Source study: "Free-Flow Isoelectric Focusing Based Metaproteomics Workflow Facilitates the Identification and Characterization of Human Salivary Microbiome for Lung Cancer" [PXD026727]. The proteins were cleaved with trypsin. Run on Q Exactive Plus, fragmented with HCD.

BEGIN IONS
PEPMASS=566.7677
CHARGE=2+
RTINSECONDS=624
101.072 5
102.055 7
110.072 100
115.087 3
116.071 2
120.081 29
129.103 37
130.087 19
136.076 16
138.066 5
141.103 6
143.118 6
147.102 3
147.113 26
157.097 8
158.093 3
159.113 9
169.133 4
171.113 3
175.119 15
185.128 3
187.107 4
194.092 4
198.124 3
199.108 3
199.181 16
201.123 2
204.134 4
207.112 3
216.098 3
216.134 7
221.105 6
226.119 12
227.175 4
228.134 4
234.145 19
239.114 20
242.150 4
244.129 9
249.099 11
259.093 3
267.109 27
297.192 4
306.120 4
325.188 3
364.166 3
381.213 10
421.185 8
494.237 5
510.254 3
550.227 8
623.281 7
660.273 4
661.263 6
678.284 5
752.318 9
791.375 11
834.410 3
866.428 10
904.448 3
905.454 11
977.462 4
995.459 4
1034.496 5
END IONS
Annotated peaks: [(102.06, "imm. E"), (110.07, "imm. H"), (120.08, "imm. F"), (129.10, "y1-18"), (130.09, "y1-17"), (143.12, "int GL-28"), (147.11, "y1"), (171.11, "int GL"), (216.13, "y2-18"), (228.13, "int GGL"), (234.15, "y2"), (239.11, "a2"), (249.10, "b2-18"), (259.09, "int EE"), (267.11, "b2"), (306.12, "b3-18"), (381.21, "y3"), (494.24, "b5"), (510.25, "y4"), (623.28, "b6"), (752.32, "b7"), (866.43, "y8"), (977.46, "y9-18"), (995.46, "y9")]
Assignment: HEGGLEEFSK
Assignment confidence: confident, 99%
Molecular formula: C49H73N13O18; Precursor error: +1.1 ppm; Share of listed intensity explained: 61%; Neutral mass: 1131.521 Da